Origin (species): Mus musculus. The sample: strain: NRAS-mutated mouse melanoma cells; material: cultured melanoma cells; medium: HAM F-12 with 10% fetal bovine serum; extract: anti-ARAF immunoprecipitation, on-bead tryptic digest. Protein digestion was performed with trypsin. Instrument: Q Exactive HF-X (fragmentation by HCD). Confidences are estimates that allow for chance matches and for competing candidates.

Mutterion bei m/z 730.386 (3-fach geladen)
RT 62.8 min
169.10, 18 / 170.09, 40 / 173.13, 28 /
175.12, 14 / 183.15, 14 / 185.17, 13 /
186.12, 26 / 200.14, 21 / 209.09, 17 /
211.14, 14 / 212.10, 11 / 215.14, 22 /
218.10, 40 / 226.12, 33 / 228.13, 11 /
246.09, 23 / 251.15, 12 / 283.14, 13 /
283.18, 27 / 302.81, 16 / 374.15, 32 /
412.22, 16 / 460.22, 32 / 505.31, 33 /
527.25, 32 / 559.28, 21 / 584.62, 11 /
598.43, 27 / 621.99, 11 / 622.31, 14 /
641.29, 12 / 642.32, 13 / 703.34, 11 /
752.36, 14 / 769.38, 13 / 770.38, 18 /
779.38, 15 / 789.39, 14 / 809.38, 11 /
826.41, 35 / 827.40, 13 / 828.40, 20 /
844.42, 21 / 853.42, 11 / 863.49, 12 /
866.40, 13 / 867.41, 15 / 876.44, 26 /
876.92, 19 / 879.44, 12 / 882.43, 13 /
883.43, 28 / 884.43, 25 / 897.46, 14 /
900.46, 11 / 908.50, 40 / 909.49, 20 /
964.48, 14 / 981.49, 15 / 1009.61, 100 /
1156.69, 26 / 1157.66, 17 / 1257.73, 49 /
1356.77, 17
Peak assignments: 598.43 y5 | 1009.61 y9 | 505.31 y9 2+ | 1156.69 y10 | 1257.73 y11 | 1356.77 y12 | 908.50 y16 2+ | 246.09 b2 | 374.15 b3 | 218.10 a2 | 283.14 internal PGQ | 460.22 internal QPAY
Best candidate: NMQPAYQVTFPGQEPILKK
ID confidence: 90%
Modified residues: none
Elemental formula: C100H157N25O28S
Calculated monoisotopic mass: 2188.1351 Da
Backbone bonds with an ion: 7 of 18
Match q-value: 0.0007
Observed mass: 2188.136 Da
Order not fixed by the main ion series: N1-M2, P4-Q7, P11-E14, P15-K19